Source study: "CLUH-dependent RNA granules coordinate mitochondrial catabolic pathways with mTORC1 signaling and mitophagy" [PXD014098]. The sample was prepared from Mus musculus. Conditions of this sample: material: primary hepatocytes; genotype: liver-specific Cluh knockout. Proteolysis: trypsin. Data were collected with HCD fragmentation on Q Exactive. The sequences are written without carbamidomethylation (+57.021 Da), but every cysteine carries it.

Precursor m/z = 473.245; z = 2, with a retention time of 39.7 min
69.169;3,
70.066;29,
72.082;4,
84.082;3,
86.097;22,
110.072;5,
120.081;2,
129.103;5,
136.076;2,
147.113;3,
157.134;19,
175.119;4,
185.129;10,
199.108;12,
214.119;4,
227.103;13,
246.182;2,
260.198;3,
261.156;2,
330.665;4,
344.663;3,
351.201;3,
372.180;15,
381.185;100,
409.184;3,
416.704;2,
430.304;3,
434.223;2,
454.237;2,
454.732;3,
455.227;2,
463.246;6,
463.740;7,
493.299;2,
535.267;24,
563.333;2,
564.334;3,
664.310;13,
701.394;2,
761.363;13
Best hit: LAPETCVR (99%)
Modified residues: only the fixed ones; Chemical formula: C39H68N12O13S; Calculated mass: 944.4750 Da; Matched intensity: 78%; Cleavages seen: 6 of 7; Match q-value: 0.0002; Taxon: Mus musculus; Order taken from the database: C6-V7
What each peak is: y1 = 175.119 | y3 = 434.223 | y4 = 535.267 | y5 = 664.310 | y6 = 761.363 | y6^2 = 381.185 | y7^2 = 416.704 | b2 = 185.129 | y6-H2O^2 = 372.180 | a2 = 157.134 | internal PE-CO = 199.108 | internal PE = 227.103 | immonium P = 70.066 | immonium V = 72.082 | immonium L/I = 86.097